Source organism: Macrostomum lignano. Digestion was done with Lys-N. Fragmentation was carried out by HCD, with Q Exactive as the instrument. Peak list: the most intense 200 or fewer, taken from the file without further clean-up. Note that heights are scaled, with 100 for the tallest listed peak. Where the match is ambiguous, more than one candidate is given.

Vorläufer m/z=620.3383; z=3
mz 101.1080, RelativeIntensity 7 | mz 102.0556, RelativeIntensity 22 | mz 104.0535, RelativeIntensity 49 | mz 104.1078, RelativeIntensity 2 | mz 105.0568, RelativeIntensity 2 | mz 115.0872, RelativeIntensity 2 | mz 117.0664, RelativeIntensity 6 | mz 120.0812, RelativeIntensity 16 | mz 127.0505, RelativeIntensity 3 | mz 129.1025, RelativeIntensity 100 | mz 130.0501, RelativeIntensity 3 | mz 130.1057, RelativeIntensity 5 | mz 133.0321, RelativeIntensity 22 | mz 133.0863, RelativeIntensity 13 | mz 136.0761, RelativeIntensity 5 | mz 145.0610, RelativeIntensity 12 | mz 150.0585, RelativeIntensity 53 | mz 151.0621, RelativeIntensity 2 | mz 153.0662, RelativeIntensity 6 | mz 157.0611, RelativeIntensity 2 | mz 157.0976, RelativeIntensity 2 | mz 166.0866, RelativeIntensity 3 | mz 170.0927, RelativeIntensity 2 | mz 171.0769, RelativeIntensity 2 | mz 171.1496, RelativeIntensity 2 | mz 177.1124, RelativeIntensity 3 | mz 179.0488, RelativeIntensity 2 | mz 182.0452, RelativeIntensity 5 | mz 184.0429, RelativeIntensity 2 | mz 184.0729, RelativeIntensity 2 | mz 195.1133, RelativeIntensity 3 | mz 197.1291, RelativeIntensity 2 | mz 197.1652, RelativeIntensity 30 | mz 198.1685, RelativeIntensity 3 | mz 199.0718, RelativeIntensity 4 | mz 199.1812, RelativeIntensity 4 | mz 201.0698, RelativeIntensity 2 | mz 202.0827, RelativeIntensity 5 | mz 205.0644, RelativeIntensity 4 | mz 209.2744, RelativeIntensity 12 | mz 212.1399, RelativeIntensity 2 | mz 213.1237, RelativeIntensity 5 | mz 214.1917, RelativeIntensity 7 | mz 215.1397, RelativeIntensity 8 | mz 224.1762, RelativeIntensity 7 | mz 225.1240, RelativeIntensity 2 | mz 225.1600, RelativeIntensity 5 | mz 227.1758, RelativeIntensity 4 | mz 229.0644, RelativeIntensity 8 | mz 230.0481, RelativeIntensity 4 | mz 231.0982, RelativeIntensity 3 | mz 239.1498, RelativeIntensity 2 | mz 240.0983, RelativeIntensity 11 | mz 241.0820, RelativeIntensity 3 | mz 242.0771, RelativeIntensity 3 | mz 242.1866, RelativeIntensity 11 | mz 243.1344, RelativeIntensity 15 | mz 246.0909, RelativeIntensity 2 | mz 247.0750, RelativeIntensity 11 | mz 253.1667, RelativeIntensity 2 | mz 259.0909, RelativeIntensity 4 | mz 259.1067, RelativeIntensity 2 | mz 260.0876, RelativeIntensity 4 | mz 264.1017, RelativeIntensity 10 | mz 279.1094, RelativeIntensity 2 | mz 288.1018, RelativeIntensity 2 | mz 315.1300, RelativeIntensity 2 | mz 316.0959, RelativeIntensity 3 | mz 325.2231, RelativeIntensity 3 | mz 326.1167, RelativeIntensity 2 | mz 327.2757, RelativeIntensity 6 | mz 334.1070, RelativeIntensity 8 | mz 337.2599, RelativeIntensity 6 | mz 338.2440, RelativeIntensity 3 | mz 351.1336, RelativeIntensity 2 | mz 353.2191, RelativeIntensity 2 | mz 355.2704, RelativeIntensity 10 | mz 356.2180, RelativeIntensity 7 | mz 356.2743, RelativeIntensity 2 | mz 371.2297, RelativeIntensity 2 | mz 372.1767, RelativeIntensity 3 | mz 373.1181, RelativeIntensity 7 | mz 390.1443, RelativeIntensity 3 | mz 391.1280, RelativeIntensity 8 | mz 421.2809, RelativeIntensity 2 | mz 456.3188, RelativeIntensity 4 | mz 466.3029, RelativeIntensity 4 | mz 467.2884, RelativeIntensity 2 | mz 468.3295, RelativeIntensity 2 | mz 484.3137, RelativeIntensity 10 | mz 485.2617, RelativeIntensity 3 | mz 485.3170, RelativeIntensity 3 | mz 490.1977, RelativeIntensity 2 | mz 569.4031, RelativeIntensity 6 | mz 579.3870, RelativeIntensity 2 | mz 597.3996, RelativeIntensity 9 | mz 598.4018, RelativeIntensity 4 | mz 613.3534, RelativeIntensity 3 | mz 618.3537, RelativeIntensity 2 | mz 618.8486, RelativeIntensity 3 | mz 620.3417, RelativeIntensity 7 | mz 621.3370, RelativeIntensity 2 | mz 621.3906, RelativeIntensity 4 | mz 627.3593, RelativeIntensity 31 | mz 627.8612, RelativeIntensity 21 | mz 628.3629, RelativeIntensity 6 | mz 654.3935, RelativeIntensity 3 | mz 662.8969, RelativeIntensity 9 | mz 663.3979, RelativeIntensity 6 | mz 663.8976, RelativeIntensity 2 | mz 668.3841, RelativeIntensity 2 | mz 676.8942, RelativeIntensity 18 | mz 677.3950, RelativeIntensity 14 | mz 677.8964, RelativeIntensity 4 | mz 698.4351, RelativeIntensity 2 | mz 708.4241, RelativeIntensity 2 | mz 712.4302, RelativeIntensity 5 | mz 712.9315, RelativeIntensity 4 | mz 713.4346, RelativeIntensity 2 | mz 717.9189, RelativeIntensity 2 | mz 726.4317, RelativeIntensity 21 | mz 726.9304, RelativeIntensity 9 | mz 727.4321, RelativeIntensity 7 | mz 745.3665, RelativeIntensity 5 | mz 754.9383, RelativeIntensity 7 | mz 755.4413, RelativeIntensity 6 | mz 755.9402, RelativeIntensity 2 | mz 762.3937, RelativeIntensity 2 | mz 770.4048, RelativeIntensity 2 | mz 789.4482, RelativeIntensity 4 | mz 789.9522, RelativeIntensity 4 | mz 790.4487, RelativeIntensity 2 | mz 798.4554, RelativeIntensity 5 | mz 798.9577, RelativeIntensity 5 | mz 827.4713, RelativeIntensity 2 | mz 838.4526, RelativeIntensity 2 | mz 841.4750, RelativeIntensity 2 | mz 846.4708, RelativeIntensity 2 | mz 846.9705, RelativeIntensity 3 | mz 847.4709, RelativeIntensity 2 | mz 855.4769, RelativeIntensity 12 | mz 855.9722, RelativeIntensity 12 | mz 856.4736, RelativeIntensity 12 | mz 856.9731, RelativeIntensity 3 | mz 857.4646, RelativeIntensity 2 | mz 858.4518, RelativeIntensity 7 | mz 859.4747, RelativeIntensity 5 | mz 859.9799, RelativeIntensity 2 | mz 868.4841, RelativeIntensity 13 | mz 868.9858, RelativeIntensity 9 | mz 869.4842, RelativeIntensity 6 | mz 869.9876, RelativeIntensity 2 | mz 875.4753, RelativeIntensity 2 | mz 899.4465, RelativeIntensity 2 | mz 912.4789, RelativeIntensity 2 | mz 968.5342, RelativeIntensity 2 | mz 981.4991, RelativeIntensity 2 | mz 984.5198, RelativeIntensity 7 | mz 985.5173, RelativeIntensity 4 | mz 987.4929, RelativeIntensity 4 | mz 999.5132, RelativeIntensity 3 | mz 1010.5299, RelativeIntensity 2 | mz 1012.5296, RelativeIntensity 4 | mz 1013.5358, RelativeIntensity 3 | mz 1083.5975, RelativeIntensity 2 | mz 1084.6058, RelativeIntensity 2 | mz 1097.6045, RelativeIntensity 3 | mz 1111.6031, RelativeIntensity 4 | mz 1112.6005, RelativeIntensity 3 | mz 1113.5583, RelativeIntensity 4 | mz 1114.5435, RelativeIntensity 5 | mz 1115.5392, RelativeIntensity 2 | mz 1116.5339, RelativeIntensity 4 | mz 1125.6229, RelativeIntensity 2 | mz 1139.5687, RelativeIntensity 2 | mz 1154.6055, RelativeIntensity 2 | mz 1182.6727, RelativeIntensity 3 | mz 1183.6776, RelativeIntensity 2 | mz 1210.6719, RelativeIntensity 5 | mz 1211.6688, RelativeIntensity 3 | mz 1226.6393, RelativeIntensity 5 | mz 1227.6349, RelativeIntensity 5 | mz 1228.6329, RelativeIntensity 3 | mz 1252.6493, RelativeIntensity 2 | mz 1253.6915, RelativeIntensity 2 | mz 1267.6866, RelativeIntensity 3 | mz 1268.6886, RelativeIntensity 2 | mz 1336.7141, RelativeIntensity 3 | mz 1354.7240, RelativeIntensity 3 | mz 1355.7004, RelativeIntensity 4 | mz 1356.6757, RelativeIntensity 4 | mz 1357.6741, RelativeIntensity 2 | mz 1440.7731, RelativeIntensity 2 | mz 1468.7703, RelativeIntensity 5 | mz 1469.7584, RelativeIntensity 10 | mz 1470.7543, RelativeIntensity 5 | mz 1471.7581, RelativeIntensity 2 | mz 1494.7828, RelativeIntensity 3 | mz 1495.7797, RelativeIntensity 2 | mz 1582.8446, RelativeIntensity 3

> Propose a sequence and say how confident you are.
KILELEEELRVVGSNM, almost certain

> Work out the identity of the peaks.
101.1080  a_1
102.0556  imm. E
104.0535  imm. M
105.0568  imm. M iso1
117.0664  int(GS-CO)
127.0505  int(GS-H2O)
129.1025  int(VG-CO)
130.1057  int(VG-CO) iso1
145.0610  int(GS)
150.0585  y_1
151.0621  y_1 iso1
157.0976  int(VG)
184.0729  int(SN-H2O)
199.1812  int(IL-CO)
202.0827  int(SN)
214.1917  a_2
215.1397  int(LE-CO)
224.1762  b_2-H2O
225.1240  int(LE-H2O)
225.1600  b_2-NH3
227.1758  int(IL)
231.0982  int(EE-CO)
241.0820  int(EE-H2O)
242.1866  b_2
243.1344  int(LE)
246.0909  y_2-H2O
247.0750  y_2-NH3
259.0909  int(EE)
264.1017  y_2
327.2757  a_3
334.1070  y_3-NH3
337.2599  b_3-H2O
338.2440  b_3-NH3
351.1336  y_3
355.2704  b_3
356.2180  int(ILE)
356.2743  b_3 iso1
372.1767  int(ELE)
390.1443  y_4-H2O
391.1280  y_4-NH3
456.3188  a_4
466.3029  b_4-H2O
467.2884  b_4-NH3
468.3295  int(LRVV)
484.3137  b_4
485.2617  int(LELE)
485.3170  b_4 iso1
490.1977  y_5-NH3
569.4031  a_5
579.3870  b_5-H2O
597.3996  b_5
598.4018  b_5 iso1
618.3537  b_10-H2O²⁺
627.3593  b_10²⁺
627.8612  b_10²⁺ iso1
628.3629  b_10²⁺ iso2
668.3841  b_11-NH3²⁺
676.8942  b_11²⁺
677.3950  b_11²⁺ iso1
677.8964  b_11²⁺ iso2
708.4241  b_6-H2O
717.9189  b_12-NH3²⁺
745.3665  y_7-NH3
754.9383  b_13²⁺
755.4413  b_13²⁺ iso1
755.9402  b_13²⁺ iso2
762.3937  y_7
789.4482  b_14-H2O²⁺
789.9522  b_14-H2O²⁺ iso1
790.4487  b_14-H2O²⁺ iso2
798.4554  b_14²⁺
798.9577  b_14²⁺ iso1
838.4526  b_7-NH3
846.4708  b_15-H2O²⁺
846.9705  b_15-NH3²⁺
847.4709  b_15-NH3²⁺ iso1
855.4769  b_7
856.4736  b_7 iso1
858.4518  y_8-NH3
875.4753  y_8
984.5198  b_8
985.5173  b_8 iso1
987.4929  y_9-NH3
1097.6045  b_9
1116.5339  y_10-NH3

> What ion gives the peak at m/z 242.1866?
m/z 242.1866 is due to b_2, that is, the first 2 residues (KI), charge 1+.

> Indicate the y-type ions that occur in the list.
y1, y2, y3, y7 and y8.

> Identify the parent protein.
WD_REPEATS_REGION domain-containing protein (A0A1I8I8G6), residues 1328 to 1343 (other genes whose proteins hold it: 10).